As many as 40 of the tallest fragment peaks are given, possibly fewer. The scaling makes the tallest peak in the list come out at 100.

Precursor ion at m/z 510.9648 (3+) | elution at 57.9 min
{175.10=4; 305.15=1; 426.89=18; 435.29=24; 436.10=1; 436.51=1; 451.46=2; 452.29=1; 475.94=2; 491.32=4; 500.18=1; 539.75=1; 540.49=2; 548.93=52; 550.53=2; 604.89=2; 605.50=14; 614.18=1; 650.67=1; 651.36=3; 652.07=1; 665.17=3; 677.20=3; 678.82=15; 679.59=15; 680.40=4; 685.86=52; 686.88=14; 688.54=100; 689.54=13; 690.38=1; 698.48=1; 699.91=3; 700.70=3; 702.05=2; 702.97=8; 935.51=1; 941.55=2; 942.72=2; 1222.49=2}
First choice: (tmtpro)-K(tmtpro)DEDLFR
Assignment confidence: 85%
Modified residues: a TMTpro tag on the N-terminus and a TMTpro tag on K1
Molecular formula: C56[13C]14H113N13[15N]4O20
Theoretical neutral mass: 1529.8699 Da
Precursor mass error: +1.8 ppm
Measured neutral mass: 1529.873 Da
Order taken from the database: K1-D2
Peak assignments: b4²⁺ = 548.93 | y3 = 435.29 | b2²⁺ = 426.89 | b6²⁺ = 678.82 | b5²⁺ = 605.50 | b3²⁺ = 491.32 | y1 = 175.10 | y3 13C = 436.10

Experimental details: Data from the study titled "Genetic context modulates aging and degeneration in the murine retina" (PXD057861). Sample organism: Mus musculus. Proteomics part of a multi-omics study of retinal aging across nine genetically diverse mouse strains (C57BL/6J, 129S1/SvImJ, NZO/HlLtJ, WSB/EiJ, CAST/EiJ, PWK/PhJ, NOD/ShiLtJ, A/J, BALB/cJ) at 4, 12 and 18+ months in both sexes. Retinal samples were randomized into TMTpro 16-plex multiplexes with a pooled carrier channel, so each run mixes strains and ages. The sample: material: retina; mixed conditions: nine mouse strains at 4, 12 and 18 months, both sexes, plus pooled carrier channel. Protease used: trypsin. Which instrument and fragmentation? Orbitrap Eclipse and CID. MS2 resolution: low (0.5 m/z tolerance).